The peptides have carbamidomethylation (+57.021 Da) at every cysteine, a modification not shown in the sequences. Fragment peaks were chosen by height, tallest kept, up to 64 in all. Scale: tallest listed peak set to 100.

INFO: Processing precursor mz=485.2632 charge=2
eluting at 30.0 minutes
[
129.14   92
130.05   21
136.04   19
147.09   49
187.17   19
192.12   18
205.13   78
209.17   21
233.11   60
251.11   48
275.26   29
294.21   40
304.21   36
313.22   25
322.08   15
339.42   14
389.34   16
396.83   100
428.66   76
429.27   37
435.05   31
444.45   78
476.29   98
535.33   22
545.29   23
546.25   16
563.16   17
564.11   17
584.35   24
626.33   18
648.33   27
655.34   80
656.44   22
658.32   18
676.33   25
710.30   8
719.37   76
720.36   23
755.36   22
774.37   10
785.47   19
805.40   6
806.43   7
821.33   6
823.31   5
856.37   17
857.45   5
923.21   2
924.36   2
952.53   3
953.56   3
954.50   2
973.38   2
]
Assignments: 147.09 (y1 +K), 535.33 (y4 +QIM(+15.99)), 648.33 (y5 +I), 719.37 (y6 +A), 856.37 (y7 +H), 428.66 (y7 2+), 251.11 (b2 +(+42.01)-AH), 322.08 (b3 +A), 563.16 (b5 +IQ), 676.33 (b6 +I), 823.31 (b7 +M(+15.99)), 129.14 (y1-H2O), 233.11 (b2-H2O), 304.21 (b3-H2O), 545.29 (b5-H2O), 658.32 (b6-H2O), 805.40 (b7-H2O), 806.43 (b7-NH3), 294.21 (y2 or a3), 476.29 (prec-H2O 2+), 720.36 (y6 13C), 857.45 (y7 13C)
Possible peptides:
#1 (+42.01)-AHAIQIM(+15.99)K	80%
#2 other	20%

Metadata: The sample under study is from Danio rerio. The study characterises extracellular vesicles (exosomes) in zebrafish using CD63-pHluorin as a marker. EVs from cultured zebrafish fibroblasts were profiled first. Then EVs from dissociated 3 dpf embryos expressing CD63-pHluorin in the yolk syncytial layer were enriched by GFP-trap and compared with a background pull-down from non-expressing control embryos. Experimental condition: material: extracellular vesicles. For digestion, trypsin was used. The peptide ions were fragmented by HCD; the mass spectrometer was LTQ Orbitrap. Low-resolution MS/MS; allow 0.5 m/z on fragment masses.